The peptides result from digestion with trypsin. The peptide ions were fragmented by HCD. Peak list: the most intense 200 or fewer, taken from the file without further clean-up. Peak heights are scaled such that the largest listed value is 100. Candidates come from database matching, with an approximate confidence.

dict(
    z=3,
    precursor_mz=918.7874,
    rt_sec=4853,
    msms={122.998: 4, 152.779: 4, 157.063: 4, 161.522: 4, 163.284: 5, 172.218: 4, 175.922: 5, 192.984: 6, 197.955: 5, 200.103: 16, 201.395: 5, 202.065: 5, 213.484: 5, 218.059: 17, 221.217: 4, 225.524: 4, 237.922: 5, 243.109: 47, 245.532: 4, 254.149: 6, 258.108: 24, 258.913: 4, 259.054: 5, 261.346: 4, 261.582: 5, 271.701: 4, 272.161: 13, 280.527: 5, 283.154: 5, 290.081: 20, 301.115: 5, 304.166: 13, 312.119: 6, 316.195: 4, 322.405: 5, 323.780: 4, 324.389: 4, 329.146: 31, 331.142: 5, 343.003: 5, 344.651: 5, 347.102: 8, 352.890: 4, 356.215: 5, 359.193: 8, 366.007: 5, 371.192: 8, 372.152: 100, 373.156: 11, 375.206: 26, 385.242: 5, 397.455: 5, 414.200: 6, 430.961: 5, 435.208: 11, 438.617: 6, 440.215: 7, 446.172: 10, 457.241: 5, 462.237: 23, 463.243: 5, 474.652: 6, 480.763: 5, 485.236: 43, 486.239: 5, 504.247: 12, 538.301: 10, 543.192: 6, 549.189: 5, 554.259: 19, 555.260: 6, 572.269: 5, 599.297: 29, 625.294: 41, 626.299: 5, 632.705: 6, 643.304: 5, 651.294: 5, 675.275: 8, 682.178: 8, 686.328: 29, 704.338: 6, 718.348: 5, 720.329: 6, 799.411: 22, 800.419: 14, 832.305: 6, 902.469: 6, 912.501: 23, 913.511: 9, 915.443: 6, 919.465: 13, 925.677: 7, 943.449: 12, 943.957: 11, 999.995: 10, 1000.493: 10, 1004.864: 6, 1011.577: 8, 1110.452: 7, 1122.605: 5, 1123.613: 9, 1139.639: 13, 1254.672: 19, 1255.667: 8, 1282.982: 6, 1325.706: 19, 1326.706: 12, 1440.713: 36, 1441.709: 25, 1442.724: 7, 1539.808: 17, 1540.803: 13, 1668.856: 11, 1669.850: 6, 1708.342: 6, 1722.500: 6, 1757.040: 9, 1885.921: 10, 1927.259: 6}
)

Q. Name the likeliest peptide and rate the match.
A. [Carbamyl]-AQELSALLGC[Carbamidomethyl]EVDADQVILSHSPMK
Est. probability: 99%
Other candidates: -

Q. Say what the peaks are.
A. 372.152 [b3], 243.109 [b2], 485.236 [b4], 625.294 [b6-H2O], 1440.713 [y13], 599.297 [y5], 686.328 [y6], 375.206 [y3], 1441.709 [y13 M+1], 258.108 [int. QE], 462.237 [y4], 912.501 [y8], 799.411 [y7], 290.081 [int. C[Carbamidomethyl]E], 554.259 [b5-H2O], 1254.672 [y11], 1325.706 [y12], 218.059 [int. GC[Carbamidomethyl]], 1539.808 [y14], 800.419 [y7 M+1], 1139.639 [y10], 272.161 [int. LSA], 1540.803 [y14 M+1], 1326.706 [y12 M+1], 943.449 [y17^2], 373.156 [b3 M+1], 1668.856 [y15], 943.957 [y17^2 M+1], 1000.493 [y18^2 M+1], 446.172 [int. GC[Carbamidomethyl]EV], 999.995 [y18^2], 913.511 [y8 M+1], 347.102 [int. GC[Carbamidomethyl]E], 1255.667 [y11 M+1], 1011.577 [y9], 371.192 [int. QEL], 1442.724 [y13 M+2], 1669.850 [y15 M+1], 254.149 [int. LSA-H2O], 555.260 [b5-H2O M+1], 414.200 [int. ADQV], 643.304 [b6], 1122.605 [y10-NH3], 572.269 [b5], 486.239 [b4 M+1], 463.243 [y4 M+1], 331.142 [int. LGC[Carbamidomethyl]], 385.242 [int. LSAL], 457.241 [a4], 626.299 [b6-H2O M+1]

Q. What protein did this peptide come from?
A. Haloacid dehalogenase-like hydrolase domain-containing 5 (HDHD5, Q9BXW7), residues 100 to 124.

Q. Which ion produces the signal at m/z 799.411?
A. The peak at m/z 799.411 comes from y7, that is, the last 7 residues (LSHSPMK), charge 1+.

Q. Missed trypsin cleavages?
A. Missed cleavages: none.